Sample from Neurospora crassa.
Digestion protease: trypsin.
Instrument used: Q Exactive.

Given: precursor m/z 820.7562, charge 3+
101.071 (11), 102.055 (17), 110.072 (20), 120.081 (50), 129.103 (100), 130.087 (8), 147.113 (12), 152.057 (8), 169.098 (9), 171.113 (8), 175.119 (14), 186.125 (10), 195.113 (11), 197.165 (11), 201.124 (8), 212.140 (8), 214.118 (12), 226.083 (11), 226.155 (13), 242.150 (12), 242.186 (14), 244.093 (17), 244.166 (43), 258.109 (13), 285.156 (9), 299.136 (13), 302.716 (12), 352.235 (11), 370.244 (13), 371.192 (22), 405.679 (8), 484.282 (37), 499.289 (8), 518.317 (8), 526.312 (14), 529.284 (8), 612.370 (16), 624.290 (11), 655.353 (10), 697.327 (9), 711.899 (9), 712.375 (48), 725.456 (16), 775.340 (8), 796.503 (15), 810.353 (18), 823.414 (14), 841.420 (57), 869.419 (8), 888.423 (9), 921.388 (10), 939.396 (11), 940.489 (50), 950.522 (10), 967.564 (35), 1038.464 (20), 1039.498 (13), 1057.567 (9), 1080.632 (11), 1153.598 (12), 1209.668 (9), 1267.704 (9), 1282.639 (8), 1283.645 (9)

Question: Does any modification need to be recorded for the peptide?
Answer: The answer is yes: phosphorylation on S20.

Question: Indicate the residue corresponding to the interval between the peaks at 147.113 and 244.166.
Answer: Measured gap 97.053 versus residue mass 97.053: a match to proline (P).

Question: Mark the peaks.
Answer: 101.07 is Q immonium | 102.06 is E immonium | 129.10 is y1-18 | 130.09 is y1-17 | 147.11 is y1 | 171.11 is internal GI | 186.13 is internal NV-28 | 214.12 is internal NV | 226.08 is internal EN-18 | 226.16 is y2-18 | 242.15 is internal LQ | 242.19 is b2 | 244.09 is internal EN | 244.17 is y2 | 258.11 is internal QE | 285.16 is internal NGI | 352.24 is b3-18 | 370.24 is b3 | 371.19 is internal LQE | 405.68 is y7^2 | 484.28 is b9^2 | 499.29 is b4 | 526.31 is y5-98 | 612.37 is b5 | 624.29 is y5 | 655.35 is y6-98 | 711.90 is b13^2 | 712.38 is y7-98 | 725.46 is b6 | 796.50 is b7 | 810.35 is y7 | 841.42 is y8-98 | 921.39 is y8-18 | 939.40 is y8 | 940.49 is y9-98 | 950.52 is b9-17 | 967.56 is b9 | 1038.46 is y9 | 1080.63 is b10 | 1153.60 is y11-98 | 1209.67 is b11 | 1282.64 is y12-98 | 1283.65 is y12-98 iso1

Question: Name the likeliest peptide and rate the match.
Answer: KLQELLANGIENVVEGEGRS[+79.9663]PK
Confidence: secure, 99%

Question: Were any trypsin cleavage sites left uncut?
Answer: Missed cleavages: 2; C-terminal to K1 and R19.

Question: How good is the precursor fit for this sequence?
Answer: +1.9 ppm, based on a calculated m/z of 820.7546.